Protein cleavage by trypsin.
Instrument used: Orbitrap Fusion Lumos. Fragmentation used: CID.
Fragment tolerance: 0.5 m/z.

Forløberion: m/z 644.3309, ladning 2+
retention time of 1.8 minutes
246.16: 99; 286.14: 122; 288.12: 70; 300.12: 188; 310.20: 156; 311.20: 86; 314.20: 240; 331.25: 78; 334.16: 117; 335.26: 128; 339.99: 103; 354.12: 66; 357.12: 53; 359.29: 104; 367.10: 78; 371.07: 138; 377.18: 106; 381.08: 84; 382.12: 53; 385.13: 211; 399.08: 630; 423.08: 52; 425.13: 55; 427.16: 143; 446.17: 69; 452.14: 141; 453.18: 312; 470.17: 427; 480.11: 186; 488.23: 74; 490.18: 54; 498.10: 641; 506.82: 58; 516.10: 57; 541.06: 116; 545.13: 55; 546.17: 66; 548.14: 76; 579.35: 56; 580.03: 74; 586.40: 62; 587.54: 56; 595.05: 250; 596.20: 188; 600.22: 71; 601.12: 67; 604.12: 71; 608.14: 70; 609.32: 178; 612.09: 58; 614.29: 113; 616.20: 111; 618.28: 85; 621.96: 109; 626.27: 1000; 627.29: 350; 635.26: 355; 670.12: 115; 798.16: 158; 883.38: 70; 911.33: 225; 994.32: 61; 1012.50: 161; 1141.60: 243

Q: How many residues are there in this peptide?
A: 11 residues long.

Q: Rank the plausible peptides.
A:
* RAPSEEQLTEK (0.99)

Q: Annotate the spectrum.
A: y3 = 377.18 | y4 = 490.18 | y5 = 618.28 | b5 = 541.06 | b6 = 670.12 | b7 = 798.16 | b8 = 911.33 | b9 = 1012.50 | b10 = 1141.60 | y5-H2O = 600.22 | b9-H2O = 994.32 | a8 = 883.38 | p-H2O 2+ = 635.26

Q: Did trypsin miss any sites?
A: Missed cleavages: 1; C-terminal to R1.